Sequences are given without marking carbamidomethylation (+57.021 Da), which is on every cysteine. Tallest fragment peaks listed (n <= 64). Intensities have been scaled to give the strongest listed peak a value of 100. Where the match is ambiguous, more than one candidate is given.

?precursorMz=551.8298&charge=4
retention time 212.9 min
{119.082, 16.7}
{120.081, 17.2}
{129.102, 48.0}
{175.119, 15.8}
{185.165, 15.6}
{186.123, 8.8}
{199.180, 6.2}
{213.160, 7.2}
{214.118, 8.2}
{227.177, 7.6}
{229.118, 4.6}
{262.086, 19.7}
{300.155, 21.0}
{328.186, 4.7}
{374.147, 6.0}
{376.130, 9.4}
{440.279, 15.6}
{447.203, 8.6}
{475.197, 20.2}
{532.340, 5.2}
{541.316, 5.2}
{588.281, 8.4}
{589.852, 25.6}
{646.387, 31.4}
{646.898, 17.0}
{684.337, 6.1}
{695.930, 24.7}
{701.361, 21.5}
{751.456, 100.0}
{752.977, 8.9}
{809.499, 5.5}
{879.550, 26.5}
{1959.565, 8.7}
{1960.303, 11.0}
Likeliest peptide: TCNVILIVLDAIKPITHKR
Conf.: almost certain
Next best: n/a
Theoretical neutral mass: 2203.2875 Da
Share of listed intensity explained: 77%
Backbone bonds with an ion: 14 of 18
Marked peaks:
175.12: y1
185.17: VI-CO internal
186.12: NV-CO internal
199.18: IL-CO internal
213.16: VI internal
214.12: NV internal
227.18: IL internal
229.12: LD internal
262.09: b2
300.16: LDA internal
328.19: VLD internal
374.15: CNV internal
376.13: b3
440.28: y3
447.20: a4
475.20: b4
532.34: y9++
541.32: y4
588.28: b5
589.85: y10++
646.39: y11++
684.34: b6-NH3
695.93: y12++
701.36: b6
751.46: y6
879.55: y7

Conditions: The sample was digested using trypsin. Instrument | Q Exactive.